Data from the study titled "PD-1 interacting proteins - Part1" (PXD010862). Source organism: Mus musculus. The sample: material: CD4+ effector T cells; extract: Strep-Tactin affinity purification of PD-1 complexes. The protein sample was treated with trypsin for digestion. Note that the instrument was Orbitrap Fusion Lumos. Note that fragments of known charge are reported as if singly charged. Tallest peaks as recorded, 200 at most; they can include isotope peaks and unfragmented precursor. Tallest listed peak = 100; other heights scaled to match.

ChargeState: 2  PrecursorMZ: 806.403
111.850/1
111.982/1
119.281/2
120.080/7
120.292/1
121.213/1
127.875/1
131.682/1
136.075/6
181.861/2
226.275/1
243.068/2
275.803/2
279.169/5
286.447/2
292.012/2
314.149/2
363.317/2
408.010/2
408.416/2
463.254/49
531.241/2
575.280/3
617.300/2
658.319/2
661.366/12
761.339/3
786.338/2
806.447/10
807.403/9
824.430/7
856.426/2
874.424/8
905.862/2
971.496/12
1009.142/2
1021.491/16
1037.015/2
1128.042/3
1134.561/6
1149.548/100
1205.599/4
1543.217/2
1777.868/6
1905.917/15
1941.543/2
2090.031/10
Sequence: FRC(+57.02)PEALFQPSFL (prob. 70%); alternatively FRC(+57.02)PEAIFQPSFL (prob. 15%)
Matched peaks, taking the likeliest candidate: 279.169 (y2) | 463.254 (y4) | 761.339 (b6) | 874.424 (b7) | 1021.491 (b8) | 1149.548 (b9) | 575.280 (b9++) | 658.319 (b11-H2O++) | 120.080 (imm F)